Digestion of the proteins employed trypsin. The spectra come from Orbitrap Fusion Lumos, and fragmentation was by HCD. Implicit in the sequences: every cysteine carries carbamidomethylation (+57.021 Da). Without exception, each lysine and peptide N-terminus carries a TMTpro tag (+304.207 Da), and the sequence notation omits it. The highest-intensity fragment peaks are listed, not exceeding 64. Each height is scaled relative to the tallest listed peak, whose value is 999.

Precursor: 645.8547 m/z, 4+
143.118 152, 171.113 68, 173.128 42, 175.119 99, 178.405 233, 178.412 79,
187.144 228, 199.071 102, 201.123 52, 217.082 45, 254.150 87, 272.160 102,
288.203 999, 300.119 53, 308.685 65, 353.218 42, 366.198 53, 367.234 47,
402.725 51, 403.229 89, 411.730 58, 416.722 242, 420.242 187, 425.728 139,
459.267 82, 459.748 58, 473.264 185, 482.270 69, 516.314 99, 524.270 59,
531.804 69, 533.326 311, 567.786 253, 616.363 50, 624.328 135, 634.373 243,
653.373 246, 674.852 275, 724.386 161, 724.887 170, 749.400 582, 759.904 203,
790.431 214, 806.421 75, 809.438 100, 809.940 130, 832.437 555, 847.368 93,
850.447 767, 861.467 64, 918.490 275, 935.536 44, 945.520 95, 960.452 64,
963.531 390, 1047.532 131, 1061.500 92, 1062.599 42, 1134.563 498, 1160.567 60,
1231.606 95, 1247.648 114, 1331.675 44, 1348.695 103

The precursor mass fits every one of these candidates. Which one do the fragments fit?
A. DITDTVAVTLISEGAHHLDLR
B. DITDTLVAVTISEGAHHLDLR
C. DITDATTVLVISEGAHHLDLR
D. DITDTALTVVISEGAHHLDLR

Choice B (DITDTLVAVTISEGAHHLDLR). Counting the matched b and y ions gives 20 for A, 27 for B, 19 for C and 20 for D.

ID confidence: 0.99
What each peak is: [(143.12, "int(VA-CO)"), (171.11, "int(VA)"), (173.13, "int(VT-CO)"), (175.12, "y1"), (199.07, "int(TD-H2O)"), (201.12, "int(VT)"), (217.08, "int(TD)"), (254.15, "int(AVT-H2O)"), (272.16, "int(AVT)"), (288.20, "y2"), (403.23, "y3"), (420.24, "b1"), (459.75, "y8^2"), (516.31, "y4"), (524.27, "y9^2"), (533.33, "b2"), (567.79, "y10^2"), (616.36, "b3-H2O"), (624.33, "y11^2"), (634.37, "b3"), (653.37, "y5"), (674.85, "y12^2"), (724.39, "y13^2"), (724.89, "y13^2 isotope"), (749.40, "b4"), (759.90, "y14^2"), (790.43, "y6"), (809.44, "y15^2"), (809.94, "y15^2 isotope"), (832.44, "b5-H2O"), (850.45, "b5"), (861.47, "y7"), (918.49, "y8"), (935.54, "a6"), (945.52, "b6-H2O"), (963.53, "b6"), (1047.53, "y9"), (1062.60, "b7"), (1134.56, "y10"), (1247.65, "y11"), (1331.68, "y12-NH3"), (1348.70, "y12")]